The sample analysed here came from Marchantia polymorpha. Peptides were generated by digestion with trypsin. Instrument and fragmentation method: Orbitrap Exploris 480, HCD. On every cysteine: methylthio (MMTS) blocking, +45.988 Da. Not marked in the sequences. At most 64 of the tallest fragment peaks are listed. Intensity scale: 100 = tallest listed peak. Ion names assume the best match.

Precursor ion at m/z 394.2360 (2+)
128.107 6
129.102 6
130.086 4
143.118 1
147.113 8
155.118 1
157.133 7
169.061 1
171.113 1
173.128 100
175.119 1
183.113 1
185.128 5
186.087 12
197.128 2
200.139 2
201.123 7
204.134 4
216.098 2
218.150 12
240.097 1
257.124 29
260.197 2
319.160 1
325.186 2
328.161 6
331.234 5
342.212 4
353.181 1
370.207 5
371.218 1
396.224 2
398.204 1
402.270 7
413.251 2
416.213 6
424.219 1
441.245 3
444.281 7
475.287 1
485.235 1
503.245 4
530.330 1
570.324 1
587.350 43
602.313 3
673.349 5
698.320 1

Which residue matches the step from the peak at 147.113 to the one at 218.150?
The gap comes to 71.037. The residue that fits is alanine (A), residue mass 71.037.

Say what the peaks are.
147.113	y1
218.150	y2
331.234	y3
402.270	y4
530.330	y5
587.350	y6
201.123	b2
570.324	b6
129.102	y1-H2O
130.086	y1-NH3
200.139	y2-H2O
183.113	b2-H2O
173.128	a2
143.118	IG-CO internal
157.133	AI-CO internal
171.113	IG internal
185.128	AI internal
186.087	GQ internal
257.124	GQA internal
370.207	IGQA internal

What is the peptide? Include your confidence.
SIGQAIAK (99%)

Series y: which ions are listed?
y1, y2, y3, y4, y5 and y6.

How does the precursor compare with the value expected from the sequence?
The theoretical value, m/z 394.2373, yields a relative error of -3.2 ppm.

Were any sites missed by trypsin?
Zero.

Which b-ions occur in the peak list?
b2 and b6.